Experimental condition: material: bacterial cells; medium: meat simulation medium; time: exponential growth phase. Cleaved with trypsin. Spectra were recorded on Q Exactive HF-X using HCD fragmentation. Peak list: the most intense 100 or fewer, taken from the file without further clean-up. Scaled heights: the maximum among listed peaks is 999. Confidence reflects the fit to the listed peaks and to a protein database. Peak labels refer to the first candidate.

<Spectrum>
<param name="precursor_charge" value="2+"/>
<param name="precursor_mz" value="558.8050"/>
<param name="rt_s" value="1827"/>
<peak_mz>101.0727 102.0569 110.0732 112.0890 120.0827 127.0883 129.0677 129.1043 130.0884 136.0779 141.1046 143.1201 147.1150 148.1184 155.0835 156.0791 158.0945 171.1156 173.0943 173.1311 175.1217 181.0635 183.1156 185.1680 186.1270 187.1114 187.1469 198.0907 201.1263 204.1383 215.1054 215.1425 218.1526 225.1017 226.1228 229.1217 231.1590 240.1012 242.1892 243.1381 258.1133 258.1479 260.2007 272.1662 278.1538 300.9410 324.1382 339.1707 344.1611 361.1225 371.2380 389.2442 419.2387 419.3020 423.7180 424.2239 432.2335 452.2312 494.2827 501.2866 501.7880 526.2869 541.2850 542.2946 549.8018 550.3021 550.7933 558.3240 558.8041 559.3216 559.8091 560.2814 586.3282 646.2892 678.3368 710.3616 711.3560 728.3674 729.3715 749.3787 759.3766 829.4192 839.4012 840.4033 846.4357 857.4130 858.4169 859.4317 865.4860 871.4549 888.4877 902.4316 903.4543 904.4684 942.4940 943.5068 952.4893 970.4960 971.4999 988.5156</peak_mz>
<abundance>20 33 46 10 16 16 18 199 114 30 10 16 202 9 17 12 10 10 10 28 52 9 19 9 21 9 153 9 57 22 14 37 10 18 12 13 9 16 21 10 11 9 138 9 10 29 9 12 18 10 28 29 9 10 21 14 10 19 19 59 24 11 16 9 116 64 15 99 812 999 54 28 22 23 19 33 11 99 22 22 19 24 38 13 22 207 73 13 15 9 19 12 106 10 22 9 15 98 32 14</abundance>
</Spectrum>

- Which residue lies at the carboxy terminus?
  K (lysine).

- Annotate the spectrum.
  147.1150 y1, 260.2007 y2, 389.2442 y3, 888.4877 y7, 494.2827 y8 2+, 229.1217 b2, 728.3674 b6, 857.4130 b7, 970.4960 b8, 129.1043 y1-H2O, 130.0884 y1-NH3, 242.1892 y2-H2O, 371.2380 y3-H2O, 710.3616 b6-H2O, 839.4012 b7-H2O, 952.4893 b8-H2O, 102.0569 a1, 201.1263 a2, 829.4192 a7, 549.8018 p-H2O 2+, 558.8041 p 2+, 187.1114 internal-VD-CO, 215.1054 internal-VD, 215.1425 internal-EL-CO, 243.1381 internal-EL, 112.0890 imm. R-NH3, 148.1184 y1 iso1, 550.3021 p-H2O 2+ iso1, 729.3715 b6 iso1, 840.4033 b7-H2O iso1, 858.4169 b7 iso1, 971.4999 b8 iso1

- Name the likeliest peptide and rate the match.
  EVERVDELK
Match confidence: 0.99
Also possible: n/a